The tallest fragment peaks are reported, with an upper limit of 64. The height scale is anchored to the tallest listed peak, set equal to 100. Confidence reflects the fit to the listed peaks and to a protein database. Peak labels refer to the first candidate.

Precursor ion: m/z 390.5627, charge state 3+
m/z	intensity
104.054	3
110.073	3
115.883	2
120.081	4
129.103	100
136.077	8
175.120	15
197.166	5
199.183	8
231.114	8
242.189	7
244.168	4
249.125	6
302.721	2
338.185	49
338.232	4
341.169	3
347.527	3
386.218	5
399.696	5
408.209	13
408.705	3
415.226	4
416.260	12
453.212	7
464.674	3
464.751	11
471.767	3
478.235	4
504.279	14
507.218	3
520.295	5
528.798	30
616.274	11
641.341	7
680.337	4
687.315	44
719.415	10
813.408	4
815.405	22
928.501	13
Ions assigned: y2 (338.185), y5 (687.315), y8 2+ (528.798), y6 (815.405), y1 (175.120), y6 2+ (408.209), y7 (928.501), y7 2+ (464.751), y4 (616.274), imm. Y (136.077), b2 (242.189), y3 (453.212), y6-NH3 2+ (399.696), internal KAYD (478.235)
Likeliest peptide: IKLKAYDYR
Probability: 99%
PTMs: none
Precursor error: +5.0 ppm
Backbone bonds with an ion: 8 of 8
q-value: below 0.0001

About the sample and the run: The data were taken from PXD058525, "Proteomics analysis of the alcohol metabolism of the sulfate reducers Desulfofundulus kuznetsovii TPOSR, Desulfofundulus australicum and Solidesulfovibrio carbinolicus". Mid-exponential cells pelleted, sonicated, reduced (DTT), urea-denatured, acrylamide-alkylated, protein aggregation capture on magnetic beads, on-bead trypsin digestion, C8 cleanup; label-free nLC-MS/MS on Orbitrap Exploris 480. Sample conditions: material: cells; genotype: wild type; treatment: electron donor: ethanol; dose: 20 mM; medium: sulfate basal medium with cobalt and vitamin B12; time: mid-exponential phase. Enzyme used for proteolysis: trypsin. Data were collected with HCD fragmentation on Orbitrap Exploris 480.